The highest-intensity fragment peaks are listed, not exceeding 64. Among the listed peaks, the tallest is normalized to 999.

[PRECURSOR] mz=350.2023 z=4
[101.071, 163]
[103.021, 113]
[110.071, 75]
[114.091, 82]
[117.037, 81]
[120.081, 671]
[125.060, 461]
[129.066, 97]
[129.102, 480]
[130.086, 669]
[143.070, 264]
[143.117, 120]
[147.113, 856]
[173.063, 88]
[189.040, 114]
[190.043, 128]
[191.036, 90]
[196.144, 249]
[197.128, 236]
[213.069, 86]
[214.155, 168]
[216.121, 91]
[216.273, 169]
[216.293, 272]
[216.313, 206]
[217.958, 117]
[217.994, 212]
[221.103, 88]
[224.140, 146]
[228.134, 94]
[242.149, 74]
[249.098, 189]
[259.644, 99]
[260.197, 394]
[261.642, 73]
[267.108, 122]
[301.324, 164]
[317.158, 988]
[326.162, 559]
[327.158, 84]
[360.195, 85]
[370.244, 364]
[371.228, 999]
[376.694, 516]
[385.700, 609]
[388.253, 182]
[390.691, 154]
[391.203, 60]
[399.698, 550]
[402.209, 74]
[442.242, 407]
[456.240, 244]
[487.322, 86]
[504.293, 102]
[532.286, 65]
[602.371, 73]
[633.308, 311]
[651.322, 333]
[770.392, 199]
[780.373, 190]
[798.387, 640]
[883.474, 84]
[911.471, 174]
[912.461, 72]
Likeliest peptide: EHLRDFLVQIK
Confidence in the match: confident
PTMs: none | Chemical formula: C64H104N18O17 | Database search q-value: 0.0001 | Protein's organism: Mus musculus | Precursor neutral mass: 1396.780 Da
Matched peaks: 147.113 y1, 260.197 y2, 388.253 y3, 487.322 y4, 267.108 b2, 651.322 b5, 326.162 b5^2+, 798.387 b6, 399.698 b6^2+, 911.471 b7, 456.240 b7^2+, 129.102 y1-H2O, 130.086 y1-NH3, 370.244 y3-H2O, 371.228 y3-NH3, 249.098 b2-H2O, 259.644 b4-H2O^2+, 633.308 b5-H2O, 317.158 b5-H2O^2+, 780.373 b6-H2O, 390.691 b6-H2O^2+, 770.392 a6, 883.474 a7, 214.155 QI-CO internal, 228.134 VQ internal, 242.149 QI internal, 532.286 LRDF internal, 101.071 imm. Q, 110.071 imm. H, 120.081 imm. F

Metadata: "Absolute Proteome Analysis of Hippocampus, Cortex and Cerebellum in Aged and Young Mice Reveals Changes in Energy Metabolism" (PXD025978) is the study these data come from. Sample: Mus musculus. Experimental condition: strain: C57BL/10J; extract: SDS lysate, MED FASP LysC and trypsin digest. Protease used: trypsin. Mass spectrometer Q Exactive HF, fragmentation HCD.